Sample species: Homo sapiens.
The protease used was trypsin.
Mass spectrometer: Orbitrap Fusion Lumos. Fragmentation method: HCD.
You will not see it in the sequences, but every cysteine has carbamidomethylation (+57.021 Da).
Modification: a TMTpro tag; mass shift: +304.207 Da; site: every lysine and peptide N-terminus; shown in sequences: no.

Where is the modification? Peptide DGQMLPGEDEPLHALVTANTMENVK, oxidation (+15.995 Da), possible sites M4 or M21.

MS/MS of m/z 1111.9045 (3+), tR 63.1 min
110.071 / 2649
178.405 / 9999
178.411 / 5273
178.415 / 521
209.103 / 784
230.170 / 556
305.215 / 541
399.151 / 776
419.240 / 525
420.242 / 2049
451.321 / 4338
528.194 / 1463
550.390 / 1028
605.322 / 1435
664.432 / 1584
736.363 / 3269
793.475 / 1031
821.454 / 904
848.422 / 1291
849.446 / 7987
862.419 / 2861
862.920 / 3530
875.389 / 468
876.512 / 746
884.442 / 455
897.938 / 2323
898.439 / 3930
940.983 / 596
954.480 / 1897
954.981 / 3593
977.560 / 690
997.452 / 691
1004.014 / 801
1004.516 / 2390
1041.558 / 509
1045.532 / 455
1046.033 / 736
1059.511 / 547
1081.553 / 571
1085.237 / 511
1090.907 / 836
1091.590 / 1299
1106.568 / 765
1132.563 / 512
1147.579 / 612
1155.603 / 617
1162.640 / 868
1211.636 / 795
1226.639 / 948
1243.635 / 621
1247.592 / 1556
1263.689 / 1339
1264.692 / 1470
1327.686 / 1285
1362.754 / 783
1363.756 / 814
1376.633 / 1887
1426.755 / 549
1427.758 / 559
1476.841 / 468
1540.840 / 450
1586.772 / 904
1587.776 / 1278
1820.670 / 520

On the basis of b4 at 736.363, b5 at 849.446 and b13^2 at 862.419, the site that fits is M21, not M4. Localized to M21: DGQMLPGEDEPLHALVTANTM(ox)ENVK.

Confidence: 0.99
Annotation:
110.071	imm(H)
209.103	int HA
305.215	intact tag
399.151	int PGED
419.240	int PLHA
420.242	b1
451.321	y1
528.194	int PGEDE
550.390	y2
605.322	b3
664.432	y3
736.363	b4
793.475	y4
821.454	a5
849.446	b5
862.419	b13^2
862.920	b13^2+i
876.512	y5-CH4SO
897.938	b14^2
898.439	b14^2+i
954.480	b15^2
954.981	b15^2+i
977.560	y6-CH4SO
1004.014	b16^2
1041.558	y6
1045.532	b17-H2O^2
1046.033	b17-NH3^2
1081.553	b18-NH3^2
1132.563	b8
1155.603	y7
1162.640	y8-CH4SO
1226.639	y8
1247.592	b9
1263.689	y9-CH4SO
1264.692	y9-CH4SO+i
1327.686	y9
1362.754	y10-CH4SO
1363.756	y10-CH4SO+i
1376.633	b10
1426.755	y10
1427.758	y10+i
1586.772	b12
1587.776	b12+i